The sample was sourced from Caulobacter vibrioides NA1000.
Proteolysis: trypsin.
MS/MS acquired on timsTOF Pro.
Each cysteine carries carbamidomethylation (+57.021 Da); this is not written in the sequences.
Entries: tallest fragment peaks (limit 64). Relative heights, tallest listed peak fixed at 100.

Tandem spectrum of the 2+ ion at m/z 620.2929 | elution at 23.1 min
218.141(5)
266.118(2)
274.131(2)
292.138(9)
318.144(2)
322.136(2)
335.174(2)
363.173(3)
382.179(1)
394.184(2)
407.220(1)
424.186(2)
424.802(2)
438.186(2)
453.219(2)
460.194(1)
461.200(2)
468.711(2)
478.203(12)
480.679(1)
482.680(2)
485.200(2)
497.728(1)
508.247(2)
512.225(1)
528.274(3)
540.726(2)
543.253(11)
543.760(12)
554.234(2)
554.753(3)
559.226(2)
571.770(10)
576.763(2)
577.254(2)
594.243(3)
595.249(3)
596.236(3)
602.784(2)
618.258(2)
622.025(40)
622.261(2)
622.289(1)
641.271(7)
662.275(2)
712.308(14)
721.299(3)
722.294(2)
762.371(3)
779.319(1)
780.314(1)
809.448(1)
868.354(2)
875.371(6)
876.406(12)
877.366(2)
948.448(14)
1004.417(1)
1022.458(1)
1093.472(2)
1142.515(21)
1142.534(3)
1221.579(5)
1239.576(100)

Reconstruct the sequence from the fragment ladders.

With m/z 620.2929 and charge 2+, the precursor has a neutral mass of 1238.571 Da.

y series read C-terminus first; origin at water plus a proton (19.018):
y(n) 528.274: +509.256 = a gap, left open
y(n) 762.371: +234.097 = tentatively A + Y, or F + S, or H + P, order unknown
y(n) 948.448: +186.077 = tentatively W, or A + D, or E + G, order unknown
y(n) 1142.534: +194.086 = tentatively G + H, or P + P, order unknown
Whole peptide (MH+) minus the last y ion: 97.04 = P

b ladder as read from the N-terminus, with a proton (1.007) as the base:
b(n) 292.138: +291.131 = tentatively Q + Y, order unknown
b(n) 363.173: +71.035 = A
b(n) 478.203: +115.030 = D
b(n) 641.271: +163.068 = Y
b(n) 712.308: +71.037 = A
b(n) 875.371: +163.063 = Y
b(n) 1093.472: +218.101 = tentatively A + F, order unknown
Mass difference, last b ion to MH+ minus H2O: 128.10 = K

The steps fix P[194.086]ADYAY[218.101]K, where a mass stands for residues that they leave open.

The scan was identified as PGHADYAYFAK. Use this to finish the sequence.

- GH: calculated 194.080, observed 194.086
- FA: calculated 218.106, observed 218.101
Total: 1238.572 Da calculated, 1238.571 Da from the precursor.

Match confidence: firm, 99%
What each peak is:
ion	m/z
y4	528.27
y6	762.37
y8	948.45
y9^2	543.25
y10	1142.53
y10^2	571.77
b3	292.14
b4	363.17
b5	478.20
b6	641.27
b7	712.31
b8	875.37
b8^2	438.19
b10	1093.47
b3-H2O	274.13
b5-H2O	460.19
b9-H2O	1004.42
prec	1239.58
y9^2 13C	543.76